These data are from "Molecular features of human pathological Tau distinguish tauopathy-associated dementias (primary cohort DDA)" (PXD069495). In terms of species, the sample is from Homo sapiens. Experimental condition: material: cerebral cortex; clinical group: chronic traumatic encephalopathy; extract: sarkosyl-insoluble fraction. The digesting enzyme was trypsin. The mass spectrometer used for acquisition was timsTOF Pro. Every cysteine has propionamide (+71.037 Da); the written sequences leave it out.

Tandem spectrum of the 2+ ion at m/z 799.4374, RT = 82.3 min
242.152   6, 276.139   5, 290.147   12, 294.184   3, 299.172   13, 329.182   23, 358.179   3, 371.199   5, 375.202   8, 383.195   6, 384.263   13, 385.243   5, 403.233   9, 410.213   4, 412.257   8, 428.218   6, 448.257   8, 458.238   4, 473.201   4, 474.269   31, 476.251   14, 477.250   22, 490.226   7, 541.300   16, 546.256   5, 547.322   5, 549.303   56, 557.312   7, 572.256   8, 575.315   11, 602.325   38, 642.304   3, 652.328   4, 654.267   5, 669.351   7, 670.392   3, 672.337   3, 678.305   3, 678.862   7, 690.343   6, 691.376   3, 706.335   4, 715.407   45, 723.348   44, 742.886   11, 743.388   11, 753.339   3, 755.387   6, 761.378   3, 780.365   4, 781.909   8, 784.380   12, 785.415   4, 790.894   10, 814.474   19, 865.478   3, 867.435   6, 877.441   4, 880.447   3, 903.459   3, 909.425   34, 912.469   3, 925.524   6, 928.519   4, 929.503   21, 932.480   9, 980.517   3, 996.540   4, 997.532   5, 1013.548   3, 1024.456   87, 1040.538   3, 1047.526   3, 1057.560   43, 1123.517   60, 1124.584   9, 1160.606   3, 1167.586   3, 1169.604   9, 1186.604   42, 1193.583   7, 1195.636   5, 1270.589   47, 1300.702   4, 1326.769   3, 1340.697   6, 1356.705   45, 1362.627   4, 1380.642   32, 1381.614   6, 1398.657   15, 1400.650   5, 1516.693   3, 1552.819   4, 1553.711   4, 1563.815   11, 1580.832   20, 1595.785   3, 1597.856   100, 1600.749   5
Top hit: LQGLEQDVLQAIDR (confidence 99%)
Mods: none
Formula: C68H116N20O24
Calculated monoisotopic mass: 1596.8471 Da
Explained intensity: 41%
Cleavages seen: 12 of 13
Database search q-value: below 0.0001
Neutral mass: 1596.860 Da
Peaks accounted for:
  242.152 b2
  290.147 y2
  299.172 b3
  384.263 a4
  403.233 y3
  412.257 b4
  474.269 y4
  541.300 b5
  602.325 y5
  652.328 b6-NH3
  669.351 b6
  678.862 y12 2+
  715.407 y6
  742.886 y13 2+
  743.388 y13 2+ iso1
  784.380 b7
  814.474 y7
  912.469 y8-NH3
  929.503 y8
  996.540 b9
  1040.538 y9-NH3
  1057.560 y9
  1124.584 b10
  1186.604 y10
  1195.636 b11
  1356.705 y12
  1597.856 precursor